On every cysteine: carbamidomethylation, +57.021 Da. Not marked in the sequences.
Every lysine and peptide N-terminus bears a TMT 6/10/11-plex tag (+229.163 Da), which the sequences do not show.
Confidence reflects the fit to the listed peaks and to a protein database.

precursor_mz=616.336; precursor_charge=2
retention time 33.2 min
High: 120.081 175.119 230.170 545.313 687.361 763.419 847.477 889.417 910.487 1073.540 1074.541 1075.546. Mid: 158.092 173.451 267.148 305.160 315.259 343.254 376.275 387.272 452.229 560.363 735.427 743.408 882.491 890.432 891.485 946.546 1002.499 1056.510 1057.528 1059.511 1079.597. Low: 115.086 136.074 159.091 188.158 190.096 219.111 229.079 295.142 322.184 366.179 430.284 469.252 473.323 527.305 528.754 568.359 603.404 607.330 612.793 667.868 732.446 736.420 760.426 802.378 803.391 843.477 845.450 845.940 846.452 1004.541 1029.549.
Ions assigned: [(175.119, "y1"), (322.184, "y2"), (469.252, "y3"), (687.361, "y5"), (889.417, "y7"), (343.254, "b1"), (430.284, "b2"), (545.313, "b3"), (763.419, "b5"), (910.487, "b6"), (158.092, "y1-NH3"), (305.160, "y2-NH3"), (452.229, "y3-NH3"), (527.305, "b3-H2O"), (315.259, "a1"), (735.427, "a5"), (882.491, "a6"), (607.330, "p-H2O(2+)"), (219.111, "AF internal"), (267.148, "FF-CO internal"), (295.142, "FF internal"), (366.179, "AFF internal"), (120.081, "imm. F"), (230.170, "intact tag")]
Rank 1: LSDAFFFR (confident, 99%)
Mods: only the fixed ones
Monoisotopic mass: 1230.6600 Da
Share of listed intensity explained: 57%
Bond coverage: 6 of 7

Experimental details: Sample: Arabidopsis thaliana. Experimental condition: material: seedling. Enzyme used for proteolysis: trypsin. Fragment spectra were generated by HCD and measured on Q Exactive.